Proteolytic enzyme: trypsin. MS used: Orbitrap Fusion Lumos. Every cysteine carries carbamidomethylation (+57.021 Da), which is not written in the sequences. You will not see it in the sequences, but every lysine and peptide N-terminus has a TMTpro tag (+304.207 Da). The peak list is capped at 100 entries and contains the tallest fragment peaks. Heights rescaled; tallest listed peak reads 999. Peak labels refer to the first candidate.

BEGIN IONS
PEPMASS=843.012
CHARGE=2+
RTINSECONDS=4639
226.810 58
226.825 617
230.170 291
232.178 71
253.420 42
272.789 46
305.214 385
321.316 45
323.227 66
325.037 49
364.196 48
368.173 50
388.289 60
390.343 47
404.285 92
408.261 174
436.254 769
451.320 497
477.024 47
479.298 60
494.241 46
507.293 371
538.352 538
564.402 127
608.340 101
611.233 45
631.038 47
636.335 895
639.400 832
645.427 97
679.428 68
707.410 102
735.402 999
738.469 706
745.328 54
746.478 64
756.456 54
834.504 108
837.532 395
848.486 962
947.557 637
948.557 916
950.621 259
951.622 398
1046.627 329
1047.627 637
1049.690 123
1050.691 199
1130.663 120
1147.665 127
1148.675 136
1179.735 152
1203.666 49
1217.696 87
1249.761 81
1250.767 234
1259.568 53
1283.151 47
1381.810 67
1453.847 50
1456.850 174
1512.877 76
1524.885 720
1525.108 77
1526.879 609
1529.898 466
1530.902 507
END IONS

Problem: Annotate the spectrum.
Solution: {"b4": 735.402, "b5": 848.486, "b3": 636.335, "y3": 639.400, "b1": 436.254, "y4": 738.469, "b6": 947.557, "y2": 538.352, "y1": 451.320, "y5": 837.532, "intact tag": 305.214, "b2": 507.293, "b7": 1046.627, "y6": 950.621, "a1": 408.261, "b8 13C": 1148.675, "b8": 1147.665, "y7": 1049.690, "precursor-NH3++": 834.504, "a4": 707.410, "a3": 608.340, "y9": 1249.761, "a2": 479.298}

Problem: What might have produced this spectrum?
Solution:
#1 MAEVLVVTSK	99%